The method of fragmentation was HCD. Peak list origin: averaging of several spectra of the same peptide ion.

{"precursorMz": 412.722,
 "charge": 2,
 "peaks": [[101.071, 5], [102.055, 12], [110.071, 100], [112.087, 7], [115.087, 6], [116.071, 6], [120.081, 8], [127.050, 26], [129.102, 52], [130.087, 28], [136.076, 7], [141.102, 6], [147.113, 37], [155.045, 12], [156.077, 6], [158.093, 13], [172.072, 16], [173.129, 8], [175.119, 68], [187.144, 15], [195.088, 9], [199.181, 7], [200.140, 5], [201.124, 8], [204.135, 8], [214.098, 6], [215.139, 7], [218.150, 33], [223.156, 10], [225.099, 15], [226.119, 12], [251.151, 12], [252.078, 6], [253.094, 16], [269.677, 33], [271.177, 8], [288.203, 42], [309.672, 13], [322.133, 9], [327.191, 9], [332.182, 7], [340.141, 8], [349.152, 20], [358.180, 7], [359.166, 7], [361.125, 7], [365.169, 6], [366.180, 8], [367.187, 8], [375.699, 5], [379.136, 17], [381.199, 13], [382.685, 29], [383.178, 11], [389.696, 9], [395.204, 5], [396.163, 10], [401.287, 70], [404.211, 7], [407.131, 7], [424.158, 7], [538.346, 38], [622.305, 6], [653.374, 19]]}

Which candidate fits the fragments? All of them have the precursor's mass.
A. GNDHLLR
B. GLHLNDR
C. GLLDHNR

It's A: GNDHLLR.

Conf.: 0.99
Annotated peaks:
  110.071 immonium H
  112.087 immonium R-NH3
  155.045 b2-NH3
  158.093 y1-NH3
  172.072 b2
  175.119 y1
  223.156 int. HL-CO
  225.099 int. DH-CO
  251.151 int. HL
  253.094 int. DH
  269.677 y4++
  271.177 y2-NH3
  288.203 y2
  327.191 y5++
  366.180 int. DHL
  375.699 y6-NH3++
  396.163 a4
  401.287 y3
  404.211 prec-NH3++
  407.131 b4-NH3
  424.158 b4
  538.346 y4
  653.374 y5